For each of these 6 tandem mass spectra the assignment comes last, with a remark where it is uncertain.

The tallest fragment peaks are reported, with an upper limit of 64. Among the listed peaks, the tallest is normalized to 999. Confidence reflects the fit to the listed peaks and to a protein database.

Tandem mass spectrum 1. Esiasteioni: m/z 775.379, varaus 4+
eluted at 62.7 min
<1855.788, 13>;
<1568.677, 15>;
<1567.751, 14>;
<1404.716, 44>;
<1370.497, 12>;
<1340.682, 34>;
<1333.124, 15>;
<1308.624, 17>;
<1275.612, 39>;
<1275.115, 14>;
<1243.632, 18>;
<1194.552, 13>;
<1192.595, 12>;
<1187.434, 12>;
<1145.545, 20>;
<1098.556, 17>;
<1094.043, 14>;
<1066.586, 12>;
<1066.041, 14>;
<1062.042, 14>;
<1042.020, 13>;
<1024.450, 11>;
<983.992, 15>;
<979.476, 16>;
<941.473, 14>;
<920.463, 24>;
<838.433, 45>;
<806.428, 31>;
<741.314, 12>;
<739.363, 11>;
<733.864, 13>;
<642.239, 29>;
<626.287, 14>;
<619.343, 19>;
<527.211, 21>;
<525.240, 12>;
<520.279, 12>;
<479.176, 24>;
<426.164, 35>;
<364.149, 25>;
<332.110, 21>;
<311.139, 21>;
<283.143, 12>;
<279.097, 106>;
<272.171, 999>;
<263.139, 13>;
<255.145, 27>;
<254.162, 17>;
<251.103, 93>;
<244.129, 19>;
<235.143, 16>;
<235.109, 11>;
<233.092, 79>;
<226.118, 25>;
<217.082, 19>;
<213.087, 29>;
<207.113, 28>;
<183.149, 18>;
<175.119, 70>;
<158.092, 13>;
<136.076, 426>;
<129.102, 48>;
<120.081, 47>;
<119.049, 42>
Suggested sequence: YDTDFYVLDKYPLAVRPFYTM(+15.99)PDPR (0.60)
Peak annotations:
| m/z | ion |
|---|---|
| 120.081 | immonium F |
| 136.076 | immonium Y |
| 158.092 | y1-NH3+ |
| 175.119 | y1+ |
| 213.087 | int. PD |
| 217.082 | int. DT |
| 235.143 | int. YV-CO |
| 244.129 | int. DK |
| 251.103 | a2+ |
| 254.162 | y2-H2O+ |
| 255.145 | y2-NH3+ |
| 263.139 | int. YV |
| 272.171 | y2+ |
| 279.097 | b2+ |
| 283.143 | int. FY-CO |
| 311.139 | int. FY |
| 332.110 | int. DTD |
| 364.149 | int. TDF |
| 426.164 | int. DFY |
| 479.176 | int. DTDF |
| 520.279 | int. LDKY |
| 527.211 | int. TDFY |
| 642.239 | b5+ |
| 838.433 | y14++ |
| 1024.450 | y8-H2O+ |
| 1094.043 | b18-NH3++ |

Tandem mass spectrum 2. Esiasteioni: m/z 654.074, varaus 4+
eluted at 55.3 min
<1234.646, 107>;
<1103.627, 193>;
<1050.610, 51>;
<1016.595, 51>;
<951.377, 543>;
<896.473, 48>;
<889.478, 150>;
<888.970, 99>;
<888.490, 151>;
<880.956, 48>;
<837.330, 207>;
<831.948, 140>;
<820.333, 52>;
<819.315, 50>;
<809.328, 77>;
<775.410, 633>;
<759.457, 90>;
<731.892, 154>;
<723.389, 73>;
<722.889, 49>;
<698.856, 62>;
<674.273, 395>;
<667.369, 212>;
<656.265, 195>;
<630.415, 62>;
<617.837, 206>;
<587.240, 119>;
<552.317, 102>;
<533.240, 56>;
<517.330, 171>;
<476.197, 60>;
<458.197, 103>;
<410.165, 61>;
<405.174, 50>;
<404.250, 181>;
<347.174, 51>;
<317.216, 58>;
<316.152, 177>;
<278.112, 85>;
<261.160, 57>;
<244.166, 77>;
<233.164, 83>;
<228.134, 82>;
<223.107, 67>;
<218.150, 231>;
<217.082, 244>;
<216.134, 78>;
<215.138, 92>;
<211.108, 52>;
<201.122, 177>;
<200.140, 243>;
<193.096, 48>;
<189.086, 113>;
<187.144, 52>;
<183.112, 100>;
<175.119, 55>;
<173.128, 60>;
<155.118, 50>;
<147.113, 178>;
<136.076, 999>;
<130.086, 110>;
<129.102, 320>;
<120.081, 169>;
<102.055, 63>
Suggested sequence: GREDESYNISEVMSKEEILSVAK (0.99)
PTMs: none
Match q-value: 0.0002
Protein's organism: Mus musculus
Order taken from the database: G1-D4
Peak annotations:
| m/z | ion |
|---|---|
| 102.055 | immonium E |
| 129.102 | y1-H2O+ |
| 130.086 | y1-NH3+ |
| 136.076 | immonium Y |
| 147.113 | y1+ |
| 189.086 | int. ES-CO |
| 200.140 | y2-H2O+ |
| 201.122 | y2-NH3+ |
| 216.134 | int. SK |
| 217.082 | int. ES |
| 218.150 | y2+ |
| 228.134 | int. NI |
| 278.112 | int. YN |
| 316.152 | int. SEV |
| 317.216 | y3+ |
| 347.174 | int. MSK |
| 404.250 | y4+ |
| 410.165 | b7-H2O++ |
| 458.197 | b4+ |
| 476.197 | b8++ |
| 517.330 | y5+ |
| 552.317 | y10++ |
| 587.240 | b5+ |
| 617.837 | y11++ |
| 630.415 | y6+ |
| 656.265 | b6-H2O+ |
| 667.369 | y12++ |
| 674.273 | b6+ |
| 722.889 | y13-H2O++ |
| 723.389 | y13-H2O++ iso1 |
| 731.892 | y13++ |
| 759.457 | y7+ |
| 775.410 | y14++ |
| 819.315 | b7-H2O+ |
| 831.948 | y15++ |
| 837.330 | b7+ |
| 888.490 | y8+ |
| 888.970 | y16++ |
| 889.478 | y16++ iso1 |
| 951.377 | b8+ |
| 1016.595 | y9+ |
| 1103.627 | y10+ |

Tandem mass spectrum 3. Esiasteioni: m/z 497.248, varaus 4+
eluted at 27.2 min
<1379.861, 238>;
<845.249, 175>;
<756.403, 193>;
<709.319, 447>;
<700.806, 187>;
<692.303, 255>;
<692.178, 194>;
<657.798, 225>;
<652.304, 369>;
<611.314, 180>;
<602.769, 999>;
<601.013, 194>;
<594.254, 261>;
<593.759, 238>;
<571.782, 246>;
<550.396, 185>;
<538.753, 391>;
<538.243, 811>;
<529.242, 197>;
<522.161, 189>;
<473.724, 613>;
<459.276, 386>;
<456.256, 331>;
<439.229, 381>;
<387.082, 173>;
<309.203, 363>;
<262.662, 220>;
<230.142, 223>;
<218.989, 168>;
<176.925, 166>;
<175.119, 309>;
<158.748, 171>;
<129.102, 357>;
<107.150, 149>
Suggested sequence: KVNNLNVEENNSGDQRR (0.99)
PTMs: none
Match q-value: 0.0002
Protein's organism: Mus musculus
Order taken from the database: K1-N4, N10-D14, Q15-R16
Peak annotations:
| m/z | ion |
|---|---|
| 175.119 | y1+ |
| 230.142 | y3++ |
| 439.229 | b4-NH3+ |
| 456.256 | b4+ |
| 459.276 | y3+ |
| 473.724 | y8++ |
| 529.242 | y9-H2O++ |
| 538.243 | y9++ |
| 593.759 | y10-H2O++ |
| 594.254 | y10-NH3++ |
| 602.769 | y10++ |
| 652.304 | y11++ |
| 700.806 | y12-NH3++ |
| 709.319 | y12++ |

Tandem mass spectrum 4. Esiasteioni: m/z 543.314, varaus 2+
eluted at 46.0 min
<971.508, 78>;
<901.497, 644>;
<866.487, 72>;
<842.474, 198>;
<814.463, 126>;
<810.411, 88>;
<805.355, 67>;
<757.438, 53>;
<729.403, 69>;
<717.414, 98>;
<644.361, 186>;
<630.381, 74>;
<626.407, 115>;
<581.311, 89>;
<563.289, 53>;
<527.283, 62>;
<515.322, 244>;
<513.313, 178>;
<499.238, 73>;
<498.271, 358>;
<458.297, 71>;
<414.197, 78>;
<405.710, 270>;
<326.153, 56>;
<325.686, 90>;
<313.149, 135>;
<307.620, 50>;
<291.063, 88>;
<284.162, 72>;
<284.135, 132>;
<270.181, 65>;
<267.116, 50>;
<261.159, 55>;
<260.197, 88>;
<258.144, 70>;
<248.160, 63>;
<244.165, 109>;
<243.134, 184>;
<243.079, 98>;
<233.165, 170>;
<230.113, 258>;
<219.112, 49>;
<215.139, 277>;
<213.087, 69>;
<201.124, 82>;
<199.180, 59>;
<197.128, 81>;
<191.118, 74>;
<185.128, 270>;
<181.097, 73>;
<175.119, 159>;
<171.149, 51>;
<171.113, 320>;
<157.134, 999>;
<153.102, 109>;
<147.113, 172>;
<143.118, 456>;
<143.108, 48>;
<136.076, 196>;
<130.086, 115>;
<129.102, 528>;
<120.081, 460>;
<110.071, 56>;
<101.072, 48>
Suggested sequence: AISGLEGPLTK (0.99)
PTMs: none
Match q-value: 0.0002
Protein's organism: Mus musculus
Order taken from the database: A1-I2, P8-L9
Peak annotations:
| m/z | ion |
|---|---|
| 129.102 | y1-H2O+ |
| 130.086 | y1-NH3+ |
| 147.113 | y1+ |
| 157.134 | a2+ |
| 185.128 | b2+ |
| 244.165 | a3+ |
| 248.160 | y2+ |
| 258.144 | int. ISG |
| 458.297 | y4+ |
| 515.322 | y5+ |
| 644.361 | y6+ |
| 757.438 | y7+ |
| 814.463 | y8+ |
| 901.497 | y9+ |

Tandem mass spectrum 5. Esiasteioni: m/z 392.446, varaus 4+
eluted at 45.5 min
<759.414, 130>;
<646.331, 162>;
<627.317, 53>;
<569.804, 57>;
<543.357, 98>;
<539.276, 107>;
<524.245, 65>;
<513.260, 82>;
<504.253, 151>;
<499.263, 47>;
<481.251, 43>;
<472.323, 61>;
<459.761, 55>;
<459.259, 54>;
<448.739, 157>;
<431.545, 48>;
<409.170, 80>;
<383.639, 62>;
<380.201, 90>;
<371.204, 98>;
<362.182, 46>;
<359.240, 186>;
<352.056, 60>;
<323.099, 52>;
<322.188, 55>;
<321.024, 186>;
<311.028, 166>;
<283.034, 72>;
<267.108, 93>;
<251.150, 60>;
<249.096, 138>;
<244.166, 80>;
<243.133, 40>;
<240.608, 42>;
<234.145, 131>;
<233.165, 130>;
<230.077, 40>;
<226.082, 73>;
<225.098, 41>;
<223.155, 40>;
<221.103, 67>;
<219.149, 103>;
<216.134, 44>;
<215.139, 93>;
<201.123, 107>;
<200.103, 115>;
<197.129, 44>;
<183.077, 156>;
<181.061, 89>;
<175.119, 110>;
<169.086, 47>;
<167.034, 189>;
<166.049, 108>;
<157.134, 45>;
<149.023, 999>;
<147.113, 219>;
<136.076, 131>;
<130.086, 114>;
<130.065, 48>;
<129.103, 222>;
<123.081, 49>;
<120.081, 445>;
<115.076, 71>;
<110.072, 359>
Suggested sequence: AQNDIEHLFQHSK (0.99)
PTMs: none
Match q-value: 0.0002
Protein's organism: Mus musculus
Order taken from the database: A1-Q2
Peak annotations:
| m/z | ion |
|---|---|
| 110.072 | immonium H |
| 120.081 | immonium F |
| 129.103 | y1-H2O+ |
| 130.086 | y1-NH3+ |
| 147.113 | y1+ |
| 183.077 | b2-NH3+ |
| 200.103 | b2+ |
| 216.134 | y2-H2O+ |
| 234.145 | y2+ |
| 371.204 | y3+ |
| 380.201 | y9+++ |
| 448.739 | y7++ |
| 481.251 | y4-H2O+ |
| 499.263 | y4+ |
| 504.253 | y8-H2O++ |
| 513.260 | y8++ |
| 524.245 | b5-H2O+ |
| 569.804 | y9++ |
| 627.317 | y10++ |
| 646.331 | y5+ |
| 759.414 | y6+ |

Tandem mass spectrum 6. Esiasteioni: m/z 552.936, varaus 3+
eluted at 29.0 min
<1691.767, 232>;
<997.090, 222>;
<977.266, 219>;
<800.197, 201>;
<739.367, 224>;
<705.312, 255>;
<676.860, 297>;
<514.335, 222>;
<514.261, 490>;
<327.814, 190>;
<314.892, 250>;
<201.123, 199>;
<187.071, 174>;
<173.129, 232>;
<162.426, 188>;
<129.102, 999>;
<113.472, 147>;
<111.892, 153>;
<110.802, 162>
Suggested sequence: KGDNVPQVNGENTER (0.60)
Peak annotations:
| m/z | ion |
|---|---|
| 514.261 | b5+ |
| 705.312 | y6+ |
| 739.367 | b7+ |

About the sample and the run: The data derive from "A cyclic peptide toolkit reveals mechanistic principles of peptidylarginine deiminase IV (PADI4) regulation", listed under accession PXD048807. The sample originates from Mus musculus. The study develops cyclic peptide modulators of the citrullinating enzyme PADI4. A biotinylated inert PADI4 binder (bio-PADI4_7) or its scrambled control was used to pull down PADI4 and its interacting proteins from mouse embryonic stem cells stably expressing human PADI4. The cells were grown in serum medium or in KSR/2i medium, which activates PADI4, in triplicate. The protein sample was treated with trypsin for digestion. Instrument = Q Exactive; fragmentation = HCD.